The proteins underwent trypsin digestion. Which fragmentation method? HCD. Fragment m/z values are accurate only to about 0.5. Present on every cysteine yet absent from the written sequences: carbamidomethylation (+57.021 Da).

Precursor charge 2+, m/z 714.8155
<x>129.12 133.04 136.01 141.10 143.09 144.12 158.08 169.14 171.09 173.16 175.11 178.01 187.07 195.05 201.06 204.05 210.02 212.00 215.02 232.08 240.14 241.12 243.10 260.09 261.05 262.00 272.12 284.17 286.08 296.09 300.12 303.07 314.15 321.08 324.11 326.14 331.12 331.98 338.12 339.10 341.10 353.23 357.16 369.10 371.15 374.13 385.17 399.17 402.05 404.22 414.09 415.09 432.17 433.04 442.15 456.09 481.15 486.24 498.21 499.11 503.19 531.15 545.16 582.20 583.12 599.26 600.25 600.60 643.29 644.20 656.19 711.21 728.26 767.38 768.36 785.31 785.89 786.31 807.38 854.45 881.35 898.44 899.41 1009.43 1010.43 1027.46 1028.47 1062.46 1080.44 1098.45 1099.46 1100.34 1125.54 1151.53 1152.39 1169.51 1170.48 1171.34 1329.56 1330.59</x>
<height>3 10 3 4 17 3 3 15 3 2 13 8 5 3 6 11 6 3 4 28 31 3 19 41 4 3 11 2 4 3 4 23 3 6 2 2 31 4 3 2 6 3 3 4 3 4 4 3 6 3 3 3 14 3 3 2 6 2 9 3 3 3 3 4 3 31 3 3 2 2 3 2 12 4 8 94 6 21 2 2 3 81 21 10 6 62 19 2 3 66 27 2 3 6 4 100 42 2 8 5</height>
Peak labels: 175.11 is y1 | 338.12 is y2 | 498.21 is y3 | 599.26 is y4 | 728.26 is y5 | 785.31 is y6 | 898.44 is y7 | 1027.46 is y8 | 1098.45 is y9 | 1169.51 is y10 | 1329.56 is y11 | 260.09 is b2 | 331.12 is b3 | 531.15 is b5 | 158.08 is y1-NH3 | 481.15 is y3-NH3 | 582.20 is y4-NH3 | 767.38 is y6-H2O | 768.36 is y6-NH3 | 881.35 is y7-NH3 | 1009.43 is y8-H2O | 1080.44 is y9-H2O | 1151.53 is y10-H2O | 243.10 is b2-NH3 | 232.08 is a2 | 303.07 is a3 | 374.13 is a4 | 503.19 is a5 | 136.01 is Y immonium | 499.11 is y3 iso1 | 600.25 is y4 iso1 | 899.41 is y7 iso1 | 1028.47 is y8 iso1 | 1099.46 is y9 iso1 | 1152.39 is y10-H2O iso1 | 1170.48 is y10 iso1 | 1330.59 is y11 iso1
Suggested sequence: VCAAELGETCYR (prob. 99%)
Modifications: only the fixed ones
Molecular formula: C58H93N17O21S2
Monoisotopic mass: 1427.6173 Da
Precursor mass error: -0.6 ppm
Explained intensity: 71%
Cleavages seen: 11 of 11
Neutral mass: 1427.616 Da